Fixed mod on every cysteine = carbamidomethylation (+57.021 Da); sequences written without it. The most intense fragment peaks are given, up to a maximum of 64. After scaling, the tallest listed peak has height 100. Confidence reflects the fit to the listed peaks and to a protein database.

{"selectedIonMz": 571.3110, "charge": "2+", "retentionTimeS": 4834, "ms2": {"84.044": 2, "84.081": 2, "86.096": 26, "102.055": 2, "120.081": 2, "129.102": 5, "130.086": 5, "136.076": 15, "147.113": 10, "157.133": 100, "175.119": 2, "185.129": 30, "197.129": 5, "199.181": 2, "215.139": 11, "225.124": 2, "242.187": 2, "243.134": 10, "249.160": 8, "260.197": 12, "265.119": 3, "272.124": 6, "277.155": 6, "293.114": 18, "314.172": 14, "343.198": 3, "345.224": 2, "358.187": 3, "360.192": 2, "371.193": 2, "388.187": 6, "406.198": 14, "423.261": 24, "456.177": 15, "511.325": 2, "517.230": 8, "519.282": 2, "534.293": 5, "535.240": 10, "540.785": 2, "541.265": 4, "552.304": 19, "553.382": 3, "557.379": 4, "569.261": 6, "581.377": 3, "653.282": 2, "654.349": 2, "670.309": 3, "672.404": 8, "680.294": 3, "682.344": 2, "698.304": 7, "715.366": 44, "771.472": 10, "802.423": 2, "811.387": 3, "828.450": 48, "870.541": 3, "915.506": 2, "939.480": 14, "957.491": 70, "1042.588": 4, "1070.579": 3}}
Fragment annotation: imm. E-H2O 84.044 | imm. K-NH3 84.081 | imm. L/I 86.096 | imm. E 102.055 | y1-H2O 129.102 | y1-NH3 130.086 | imm. Y 136.076 | y1 147.113 | a2 157.133 | b2 185.129 | int(LE-CO) 215.139 | int(LE-H2O) 225.124 | y2-H2O 242.187 | int(LE) 243.134 | int(LY-CO) 249.160 | y2 260.197 | int(YE-CO) 265.119 | int(LY) 277.155 | int(YE) 293.114 | b3 314.172 | y5++ 358.187 | int(ELY-H2O) 388.187 | int(ELY) 406.198 | y3 423.261 | int(YEY) 456.177 | int(LELY) 519.282 | y4-H2O 534.293 | int(ELYE) 535.240 | y4 552.304 | int(LYEY) 569.261 | y5 715.366 | y6 828.450 | y7-H2O 939.480 | y7 957.491 | y8 1070.579
Suggested sequence: ALELYEYLK (confidence 0.99)
Mass error: +0.7 ppm
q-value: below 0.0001
Source protein: PROP1-like PPR domain-containing protein (KIW84_074136, A0A9D4ZY80)
Organism: Pisum sativum
Likely co-fragmented peptide: VGDVVDLVGLR (2+), giving y1 175.119 | b3 272.124 | y3 345.224 | b4 371.193 | y5 557.379 | y6 672.404 | y7 771.472 | y8 870.541 | y10 1042.588

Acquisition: organism=Lathyrus oleraceus. Experimental condition: material: chloroplast membrane fraction; extract: sucrose gradient membrane fraction, in-gel tryptic digest. Peptides were generated by digestion with trypsin. The instrument was Orbitrap Eclipse.